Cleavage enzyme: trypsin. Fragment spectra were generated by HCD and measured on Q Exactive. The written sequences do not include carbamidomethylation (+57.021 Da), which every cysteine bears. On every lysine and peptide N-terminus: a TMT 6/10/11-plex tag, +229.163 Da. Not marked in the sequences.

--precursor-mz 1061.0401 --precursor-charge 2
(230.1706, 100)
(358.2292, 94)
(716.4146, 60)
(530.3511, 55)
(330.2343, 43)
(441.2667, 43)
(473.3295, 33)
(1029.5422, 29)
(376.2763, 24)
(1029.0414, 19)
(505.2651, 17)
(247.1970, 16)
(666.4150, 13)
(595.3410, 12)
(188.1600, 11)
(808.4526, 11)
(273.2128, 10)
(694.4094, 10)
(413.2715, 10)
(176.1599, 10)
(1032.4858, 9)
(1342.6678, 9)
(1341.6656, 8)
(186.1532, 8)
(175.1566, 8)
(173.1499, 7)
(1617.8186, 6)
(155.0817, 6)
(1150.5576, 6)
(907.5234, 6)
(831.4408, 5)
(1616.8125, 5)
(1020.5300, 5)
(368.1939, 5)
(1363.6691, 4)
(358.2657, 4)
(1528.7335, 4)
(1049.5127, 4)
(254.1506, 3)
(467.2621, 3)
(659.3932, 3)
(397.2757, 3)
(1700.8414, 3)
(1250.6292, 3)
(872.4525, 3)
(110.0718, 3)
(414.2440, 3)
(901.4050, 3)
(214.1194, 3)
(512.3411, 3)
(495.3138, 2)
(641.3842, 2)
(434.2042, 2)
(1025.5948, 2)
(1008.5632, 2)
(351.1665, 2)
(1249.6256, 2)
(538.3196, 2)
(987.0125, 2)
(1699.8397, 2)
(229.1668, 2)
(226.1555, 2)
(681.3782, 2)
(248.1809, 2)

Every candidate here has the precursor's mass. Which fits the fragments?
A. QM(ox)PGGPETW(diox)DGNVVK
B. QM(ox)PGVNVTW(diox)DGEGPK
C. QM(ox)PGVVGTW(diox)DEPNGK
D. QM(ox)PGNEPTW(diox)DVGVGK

B
The matched b and y ions number 4 for A, 14 for B, 5 for C and 4 for D.

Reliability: probable, 90%
Assigned peaks: 230.1706 -> tag ion | 358.2292 -> b1 | 716.4146 -> y5 | 530.3511 -> y3 | 330.2343 -> a1 | 441.2667 -> b2-CH4SO | 473.3295 -> y2 | 1029.5422 -> p-CH4SO^2+i | 376.2763 -> y1 | 1029.0414 -> p-CH4SO^2 | 505.2651 -> b2 | 595.3410 -> b4-CH4SO | 808.4526 -> b6-CH4SO | 694.4094 -> b5-CH4SO | 1032.4858 -> y7-NH3 | 1342.6678 -> b10-CH4SO+i | 1341.6656 -> b10-CH4SO | 1617.8186 -> y13+i | 155.0817 -> internal-PG | 1150.5576 -> y8 | 907.5234 -> b7-CH4SO | 831.4408 -> y6 | 1616.8125 -> y13 | 368.1939 -> internal-PGVN | 1363.6691 -> y10 | 358.2657 -> y1-H2O | 1049.5127 -> y7 | 254.1506 -> internal-PGV | 467.2621 -> internal-PGVNV | 659.3932 -> y4 | 1700.8414 -> y14-CH4SO+i | 1250.6292 -> y9+i | 872.4525 -> b6 | 214.1194 -> internal-VN | 512.3411 -> y3-H2O | 641.3842 -> y4-H2O | 1008.5632 -> b8-CH4SO | 1249.6256 -> y9 | 538.3196 -> b3-CH4SO | 1699.8397 -> y14-CH4SO